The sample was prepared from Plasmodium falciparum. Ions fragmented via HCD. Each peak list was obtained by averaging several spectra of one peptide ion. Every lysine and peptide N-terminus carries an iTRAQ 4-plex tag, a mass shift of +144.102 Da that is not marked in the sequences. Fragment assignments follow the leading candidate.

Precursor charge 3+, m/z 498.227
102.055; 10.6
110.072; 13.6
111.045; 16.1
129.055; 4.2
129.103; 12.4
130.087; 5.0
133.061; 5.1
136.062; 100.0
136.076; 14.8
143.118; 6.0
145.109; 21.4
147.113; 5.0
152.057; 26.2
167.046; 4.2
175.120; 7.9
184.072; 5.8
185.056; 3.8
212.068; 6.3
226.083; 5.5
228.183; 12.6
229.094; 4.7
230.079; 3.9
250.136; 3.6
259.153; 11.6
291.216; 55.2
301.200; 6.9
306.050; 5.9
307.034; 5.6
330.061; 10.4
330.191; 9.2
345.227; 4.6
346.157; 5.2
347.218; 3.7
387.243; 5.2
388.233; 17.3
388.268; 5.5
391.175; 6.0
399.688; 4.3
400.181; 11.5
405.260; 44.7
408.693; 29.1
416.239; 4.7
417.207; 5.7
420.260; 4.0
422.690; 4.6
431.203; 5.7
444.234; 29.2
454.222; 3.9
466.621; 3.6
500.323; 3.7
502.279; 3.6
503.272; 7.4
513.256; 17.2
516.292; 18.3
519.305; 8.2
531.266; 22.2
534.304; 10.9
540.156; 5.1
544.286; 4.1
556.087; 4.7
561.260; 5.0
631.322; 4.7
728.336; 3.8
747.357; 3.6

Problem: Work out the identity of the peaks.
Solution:
y1	291.216
y2	405.260
y3	534.304
b1	259.153
b2	330.191
b3	444.234
b4	531.266
y2-H2O	387.243
y2-NH3	388.233
y3-H2O	516.292
y4-NH3	631.322
b4-H2O	513.256
b6-H3PO4	747.357
a3	416.239
a4	503.272
imm(E)	102.055
tag ion	145.109

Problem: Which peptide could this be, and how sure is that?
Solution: NANSFS(+79.97)NENK
Probability: 90%
Alternatives: NANS(+79.97)FSNENK (prob. 10%)
Too few site-determining ions to place the modification firmly.

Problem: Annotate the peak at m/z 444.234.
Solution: m/z 444.234 corresponds to b3, i.e. the first 3 residues (NAN), charge 1+.